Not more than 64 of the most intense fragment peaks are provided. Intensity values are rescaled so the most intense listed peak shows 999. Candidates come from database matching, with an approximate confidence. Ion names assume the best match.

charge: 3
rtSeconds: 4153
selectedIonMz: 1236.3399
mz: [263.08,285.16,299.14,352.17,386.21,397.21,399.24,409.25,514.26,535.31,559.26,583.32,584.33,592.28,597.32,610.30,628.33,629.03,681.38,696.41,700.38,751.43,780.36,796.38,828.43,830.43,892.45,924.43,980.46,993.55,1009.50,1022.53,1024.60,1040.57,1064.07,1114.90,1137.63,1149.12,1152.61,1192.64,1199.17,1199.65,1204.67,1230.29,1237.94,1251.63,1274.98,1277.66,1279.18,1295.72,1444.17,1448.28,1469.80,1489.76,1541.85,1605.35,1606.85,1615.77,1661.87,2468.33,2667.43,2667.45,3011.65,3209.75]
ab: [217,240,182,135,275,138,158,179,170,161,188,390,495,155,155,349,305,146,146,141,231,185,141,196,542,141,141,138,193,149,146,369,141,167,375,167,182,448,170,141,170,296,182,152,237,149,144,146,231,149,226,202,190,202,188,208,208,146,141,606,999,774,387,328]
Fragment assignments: 1064.07 is y20 2+, 1149.12 is y22 2+ +GI, 1277.66 is y25 2+ +SAV, 2667.43 is y26 +L, 285.16 is b3 +GNI, 386.21 is b4 +T, 628.33 is b6 +LE, 1040.57 is b10, 796.38 is b8-H2O
Best match: GNITLEADILLSAVGIAANIENIGLEEVGIQTDKGR
Estimated confidence: possible
Not ruled out: none
Precursor neutral mass: 3705.998 Da

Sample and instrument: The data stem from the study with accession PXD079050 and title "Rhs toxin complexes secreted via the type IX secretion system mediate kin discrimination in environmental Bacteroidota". The sample comes from Chryseobacterium nematophagum. Sample conditions: material: culture supernatant (secreted proteins); time: overnight culture; extract: TCA precipitation. Enzyme used for proteolysis: trypsin. Note that the instrument was timsTOF HT.